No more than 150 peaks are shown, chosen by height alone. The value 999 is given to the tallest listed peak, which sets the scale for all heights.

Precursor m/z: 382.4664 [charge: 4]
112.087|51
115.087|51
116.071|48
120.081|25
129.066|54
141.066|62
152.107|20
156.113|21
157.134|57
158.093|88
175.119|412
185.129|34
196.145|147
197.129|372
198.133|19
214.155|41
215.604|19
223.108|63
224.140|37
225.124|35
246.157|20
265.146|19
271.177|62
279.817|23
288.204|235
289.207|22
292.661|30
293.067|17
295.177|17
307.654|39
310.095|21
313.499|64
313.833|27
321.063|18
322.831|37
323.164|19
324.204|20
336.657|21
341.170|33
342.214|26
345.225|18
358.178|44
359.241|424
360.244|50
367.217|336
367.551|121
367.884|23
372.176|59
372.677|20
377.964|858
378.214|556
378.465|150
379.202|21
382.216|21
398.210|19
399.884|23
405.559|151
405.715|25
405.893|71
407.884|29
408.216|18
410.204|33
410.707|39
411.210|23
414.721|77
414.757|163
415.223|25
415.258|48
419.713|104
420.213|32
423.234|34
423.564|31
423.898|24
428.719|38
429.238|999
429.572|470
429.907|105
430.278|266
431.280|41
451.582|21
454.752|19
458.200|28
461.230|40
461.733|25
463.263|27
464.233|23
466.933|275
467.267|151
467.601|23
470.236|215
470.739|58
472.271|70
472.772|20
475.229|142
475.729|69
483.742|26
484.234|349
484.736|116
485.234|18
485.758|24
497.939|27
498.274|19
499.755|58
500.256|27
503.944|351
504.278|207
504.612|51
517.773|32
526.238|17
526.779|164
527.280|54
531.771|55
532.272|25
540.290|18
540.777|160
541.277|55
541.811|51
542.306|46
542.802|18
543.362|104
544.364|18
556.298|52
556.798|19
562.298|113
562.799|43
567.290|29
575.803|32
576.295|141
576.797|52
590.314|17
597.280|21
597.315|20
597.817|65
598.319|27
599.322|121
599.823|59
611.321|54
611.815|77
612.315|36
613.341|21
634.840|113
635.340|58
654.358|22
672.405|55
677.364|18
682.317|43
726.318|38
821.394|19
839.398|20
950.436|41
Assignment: QLADRDRELAALR - 0.99
Mods: none; Elemental formula: C63H111N23O21; Calculated mass: 1525.8325 Da; Species: Candidatus Nitrospira; Observed mass: 1525.836 Da; Residues whose order the peaks leave open: none
Ion assignments:
175.119 y1
288.204 y2
359.241 y3
430.278 y4
543.362 y5
672.405 y6
414.757 y7++
472.271 y8++
367.217 y9+++
405.559 y10+++
429.238 y11+++
466.933 y12+++
292.661 b5++
451.582 b12+++
158.093 y1-NH3
271.177 y2-NH3
342.214 y3-NH3
463.263 y8-H2O++
541.811 y9-NH3++
599.322 y10-NH3++
634.840 y11-NH3++
224.140 b2-H2O
225.124 b2-NH3
295.177 b3-H2O
410.204 b4-H2O
567.290 b5-NH3
682.317 b6-NH3
341.170 b6-H2O++
419.713 b7-NH3++
483.742 b8-H2O++
484.234 b8-NH3++
540.290 b9-H2O++
540.777 b9-NH3++
575.803 b10-H2O++
576.295 b10-NH3++
611.321 b11-H2O++
611.815 b11-NH3++
214.155 a2
377.964 p-H2O++++
378.214 p-NH3++++
157.134 int LA-CO
185.129 int LA
458.200 int ADRD
112.087 R-NH3 immonium
289.207 y2 iso1
360.244 y3 iso1
367.551 y9+++ iso1
367.884 y9+++ iso2
378.465 p-NH3++++ iso1
405.893 y10+++ iso1
415.258 y7++ iso1
420.213 b7-NH3++ iso1
429.572 y11+++ iso1
429.907 y11+++ iso2
431.280 y4 iso1
467.267 y12+++ iso1
467.601 y12+++ iso2
472.772 y8++ iso1
484.736 b8-NH3++ iso1
485.234 b8-NH3++ iso2
541.277 b9-NH3++ iso1
544.364 y5 iso1
576.797 b10-NH3++ iso1
599.823 y10-NH3++ iso1
612.315 b11-NH3++ iso1
635.340 y11-NH3++ iso1

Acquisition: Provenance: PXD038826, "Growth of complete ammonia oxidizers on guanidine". Origin (species): Candidatus Nitrospira inopinata. Digestion of the proteins employed trypsin. Which instrument and fragmentation? Q Exactive HF and HCD.